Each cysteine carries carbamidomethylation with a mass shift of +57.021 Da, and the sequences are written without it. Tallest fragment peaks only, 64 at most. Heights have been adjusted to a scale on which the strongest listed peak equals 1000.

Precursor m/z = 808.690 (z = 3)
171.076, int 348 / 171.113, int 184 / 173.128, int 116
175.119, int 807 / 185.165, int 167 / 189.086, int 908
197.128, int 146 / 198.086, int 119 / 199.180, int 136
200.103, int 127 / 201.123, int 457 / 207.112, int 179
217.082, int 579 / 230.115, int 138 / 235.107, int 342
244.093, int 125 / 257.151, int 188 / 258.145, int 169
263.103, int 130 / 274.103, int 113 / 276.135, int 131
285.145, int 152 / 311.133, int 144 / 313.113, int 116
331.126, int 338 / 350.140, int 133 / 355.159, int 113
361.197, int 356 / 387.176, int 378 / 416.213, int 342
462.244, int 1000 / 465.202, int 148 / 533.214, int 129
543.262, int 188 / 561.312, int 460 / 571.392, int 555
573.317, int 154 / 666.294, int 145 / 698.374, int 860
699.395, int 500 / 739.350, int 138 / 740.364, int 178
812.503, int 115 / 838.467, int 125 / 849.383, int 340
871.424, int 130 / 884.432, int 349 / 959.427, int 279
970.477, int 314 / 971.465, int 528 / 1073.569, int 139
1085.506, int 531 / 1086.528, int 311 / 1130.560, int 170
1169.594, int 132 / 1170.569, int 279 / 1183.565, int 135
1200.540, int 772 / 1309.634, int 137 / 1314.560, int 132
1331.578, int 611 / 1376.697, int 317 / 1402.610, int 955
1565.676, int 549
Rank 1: SEGGLGGNWYAMDNSGEHVTWR as its M+1 isotope (probable)
Mods: none
Molecular formula: C104H147N31O35S
Calculated mass: 2422.0397 Da
Matched intensity: 60%
Bonds covered: 15 of 21
Explained peaks:
462.244  y3
1402.610  y12
189.086  a2
698.374  y5
175.119  y1
1200.540  y10
1331.578  y11
217.082  b2
1565.676  y13
1085.506  y9
971.465  y8
561.312  y4
201.123  internal VT
361.197  y2
884.432  y7
235.107  internal YA
331.126  b4
543.262  y9++
171.113  internal GL
207.112  internal YA-CO
666.294  y11++
1314.560  y11-NH3
244.093  internal EGG
313.113  b4-H2O
173.128  internal VT-CO
274.103  b3

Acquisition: Sample species: Homo sapiens. The sample: material: colon mucosa biopsy (sigmoid); clinical group: ulcerative colitis (non-inflamed tissue); method: nanoLC C18, Q Exactive Plus, positive DDA, label-free. The peptides come from proteins digested with trypsin. The technique used to fragment the peptides was HCD.